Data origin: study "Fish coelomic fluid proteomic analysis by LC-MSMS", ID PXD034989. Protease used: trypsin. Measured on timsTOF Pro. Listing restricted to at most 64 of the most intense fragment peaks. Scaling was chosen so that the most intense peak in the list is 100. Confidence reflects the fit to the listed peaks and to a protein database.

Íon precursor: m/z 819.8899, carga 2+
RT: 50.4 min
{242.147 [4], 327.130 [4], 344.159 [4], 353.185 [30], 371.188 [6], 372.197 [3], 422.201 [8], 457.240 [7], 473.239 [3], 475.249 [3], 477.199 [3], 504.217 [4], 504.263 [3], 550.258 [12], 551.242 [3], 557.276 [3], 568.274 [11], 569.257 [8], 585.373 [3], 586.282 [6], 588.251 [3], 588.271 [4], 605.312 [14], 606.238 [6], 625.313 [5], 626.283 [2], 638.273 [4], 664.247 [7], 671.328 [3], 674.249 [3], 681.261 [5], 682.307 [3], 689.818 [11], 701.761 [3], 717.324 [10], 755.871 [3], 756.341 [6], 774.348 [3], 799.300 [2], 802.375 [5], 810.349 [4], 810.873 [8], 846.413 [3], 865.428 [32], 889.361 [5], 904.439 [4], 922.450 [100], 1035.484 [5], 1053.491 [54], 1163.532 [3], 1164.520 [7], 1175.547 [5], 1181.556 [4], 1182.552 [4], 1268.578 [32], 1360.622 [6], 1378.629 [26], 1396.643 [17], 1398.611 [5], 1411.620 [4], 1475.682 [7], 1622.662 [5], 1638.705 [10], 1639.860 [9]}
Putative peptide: ELQSQMGPYTDELK (99%)
Calculated mass: 1637.7607 Da
Error: +2.8 ppm
Intensity explained: 73%
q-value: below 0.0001
Observed mass: 1637.765 Da
Residues whose order the peaks leave open: E1-L2, P8-Y9, D11-K14
Assigned peaks:
{242.147 [4] <LQ internal>, 327.130 [4] <unknown>, 344.159 [4] <unknown>, 353.185 [30] <b3-H2O>, 371.188 [6] <b3>, 372.197 [3] <unknown>, 422.201 [8] <unknown>, 457.240 [7] <LQSQ internal>, 473.239 [3] <unknown>, 475.249 [3] <unknown>, 477.199 [3] <PYTD internal>, 504.217 [4] <unknown>, 504.263 [3] <y4>, 550.258 [12] <unknown>, 551.242 [3] <unknown>, 557.276 [3] <unknown>, 568.274 [11] <b5-H2O>, 569.257 [8] <b5-NH3>, 585.373 [3] <unknown>, 586.282 [6] <b5>, 588.251 [3] <unknown>, 588.271 [4] <unknown>, 605.312 [14] <y5>, 606.238 [6] <PYTDE internal>, 625.313 [5] <unknown>, 626.283 [2] <y11-NH3++>, 638.273 [4] <unknown>, 664.247 [7] <unknown>, 671.328 [3] <unknown>, 674.249 [3] <unknown>, 681.261 [5] <unknown>, 682.307 [3] <unknown>, 689.818 [11] <y12-H2O++>, 701.761 [3] <unknown>, 717.324 [10] <b6>, 755.871 [3] <unknown>, 756.341 [6] <b7-H2O>, 774.348 [3] <b7>, 799.300 [2] <unknown>, 802.375 [5] <unknown>, 810.349 [4] <unknown>, 810.873 [8] <prec-H2O++>, 846.413 [3] <unknown>, 865.428 [32] <y7>, 889.361 [5] <unknown>, 904.439 [4] <y8-H2O>, 922.450 [100] <y8>, 1035.484 [5] <y9-H2O>, 1053.491 [54] <y9>, 1163.532 [3] <y10-H2O>, 1164.520 [7] <y10-NH3>, 1175.547 [5] <unknown>, 1181.556 [4] <y10>, 1182.552 [4] <y10 isotope>, 1268.578 [32] <y11>, 1360.622 [6] <unknown>, 1378.629 [26] <y12-H2O>, 1396.643 [17] <y12>, 1398.611 [5] <unknown>, 1411.620 [4] <unknown>, 1475.682 [7] <unknown>, 1622.662 [5] <unknown>, 1638.705 [10] <unknown>, 1639.860 [9] <unknown>}